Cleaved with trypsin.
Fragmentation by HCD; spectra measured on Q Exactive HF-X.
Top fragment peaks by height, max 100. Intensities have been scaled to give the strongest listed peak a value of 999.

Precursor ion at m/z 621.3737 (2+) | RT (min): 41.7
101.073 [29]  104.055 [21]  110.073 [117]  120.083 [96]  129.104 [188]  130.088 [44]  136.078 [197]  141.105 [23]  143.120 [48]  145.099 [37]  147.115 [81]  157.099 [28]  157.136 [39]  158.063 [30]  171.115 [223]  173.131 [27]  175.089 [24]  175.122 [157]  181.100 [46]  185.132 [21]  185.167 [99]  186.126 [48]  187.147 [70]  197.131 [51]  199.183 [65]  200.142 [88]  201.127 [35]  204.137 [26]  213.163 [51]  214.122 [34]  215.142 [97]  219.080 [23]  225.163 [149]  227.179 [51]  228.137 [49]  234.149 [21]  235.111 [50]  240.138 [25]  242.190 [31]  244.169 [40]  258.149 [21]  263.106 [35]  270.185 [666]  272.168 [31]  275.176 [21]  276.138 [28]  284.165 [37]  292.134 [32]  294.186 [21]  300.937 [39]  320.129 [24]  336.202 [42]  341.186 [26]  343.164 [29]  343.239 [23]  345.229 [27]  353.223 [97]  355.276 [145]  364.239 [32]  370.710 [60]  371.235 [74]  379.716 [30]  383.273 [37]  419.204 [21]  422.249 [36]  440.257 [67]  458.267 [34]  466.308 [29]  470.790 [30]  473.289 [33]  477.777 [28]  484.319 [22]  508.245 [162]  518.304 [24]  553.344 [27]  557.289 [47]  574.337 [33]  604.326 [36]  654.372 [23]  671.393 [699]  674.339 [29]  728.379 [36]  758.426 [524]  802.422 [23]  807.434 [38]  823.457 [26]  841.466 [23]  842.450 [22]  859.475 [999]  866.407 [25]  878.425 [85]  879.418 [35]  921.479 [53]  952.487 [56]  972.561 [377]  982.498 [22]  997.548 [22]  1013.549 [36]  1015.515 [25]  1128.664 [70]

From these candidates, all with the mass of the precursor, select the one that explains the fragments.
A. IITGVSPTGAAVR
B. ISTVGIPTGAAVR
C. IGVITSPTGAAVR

Choose C, IGVITSPTGAAVR. Matches (b and y ions) = 10 for A, 9 for B and 13 for C.

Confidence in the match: firm
Annotation: 859.475 -> y9; 671.393 -> y7; 270.185 -> b3; 758.426 -> y8; 972.561 -> y10; 171.115 -> b2; 129.104 -> int(GV-CO); 175.122 -> y1; 355.276 -> a4; 185.167 -> int(VI-CO); 215.142 -> int(IT); 371.235 -> int(GVIT); 187.147 -> int(IT-CO); 370.710 -> y8-H2O(2+); 197.131 -> int(IT-H2O); 213.163 -> int(VI); 143.120 -> a2; 336.202 -> y7(2+); 383.273 -> b4; 574.337 -> y6; 473.289 -> y5; 242.190 -> a3; 379.716 -> y8(2+); 466.308 -> b5-H2O; 343.164 -> int(SPTG); 477.777 -> y10-H2O(2+); 157.099 -> int(GV); 553.344 -> b6-H2O; 345.229 -> y3; 841.466 -> y9-H2O; 654.372 -> y7-NH3; 484.319 -> b5; 842.450 -> y9-NH3